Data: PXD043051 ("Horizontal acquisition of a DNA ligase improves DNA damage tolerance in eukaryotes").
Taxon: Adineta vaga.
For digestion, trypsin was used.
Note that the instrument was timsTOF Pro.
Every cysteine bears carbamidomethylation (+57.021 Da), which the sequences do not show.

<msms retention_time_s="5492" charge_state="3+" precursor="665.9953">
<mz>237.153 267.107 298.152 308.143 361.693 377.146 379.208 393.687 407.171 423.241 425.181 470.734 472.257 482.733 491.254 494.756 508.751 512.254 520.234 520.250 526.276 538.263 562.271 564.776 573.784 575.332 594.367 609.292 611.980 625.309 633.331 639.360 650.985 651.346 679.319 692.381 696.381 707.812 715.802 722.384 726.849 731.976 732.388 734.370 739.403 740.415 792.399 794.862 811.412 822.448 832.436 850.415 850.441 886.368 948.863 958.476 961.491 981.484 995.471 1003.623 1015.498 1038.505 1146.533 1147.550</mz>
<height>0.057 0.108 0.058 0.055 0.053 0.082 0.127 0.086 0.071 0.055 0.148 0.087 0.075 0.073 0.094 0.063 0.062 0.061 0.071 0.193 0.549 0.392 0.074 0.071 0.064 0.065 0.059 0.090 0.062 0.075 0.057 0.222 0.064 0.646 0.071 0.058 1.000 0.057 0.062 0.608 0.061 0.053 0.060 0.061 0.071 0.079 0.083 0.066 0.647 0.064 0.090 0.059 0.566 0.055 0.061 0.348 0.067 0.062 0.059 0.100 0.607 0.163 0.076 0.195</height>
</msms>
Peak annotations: 379.208 y3+ +FGR; 526.276 y4+ +F; 639.360 y5+ +L; 696.381 y6+ +G; 811.412 y7+ +D; 958.476 y8+ +F; 1015.498 y9+ +G; 1146.533 y10+ +M; 267.107 b2+ +EH; 425.181 b4+ +AS; 538.263 b5+ +I; 651.346 b6+ +L; 722.384 b7+ +A; 361.693 b7++; 850.441 b8+ +Q; 981.484 b9+ +M; 1038.505 b10+ +G; 679.319 b13++ +FDG; 470.734 y8-H2O++; 564.776 y10-H2O++; 407.171 b4-H2O+; 520.250 b5-H2O+; 633.331 b6-H2O+; 832.436 b8-H2O+; 482.733 b9-NH3++; 726.849 b14-H2O++; 822.448 a8+; 377.146 int. GFDG
Ranked matches:
  EHASILAQMGFDGLFFGR [98%]
Modified residues: none; Chemical formula: C91H134N24O25S; Monoisotopic mass: 1994.9673 Da; Explained intensity: 74%; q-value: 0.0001; Residues the ladder does not order: E1-H2, A3-S4, F16-R18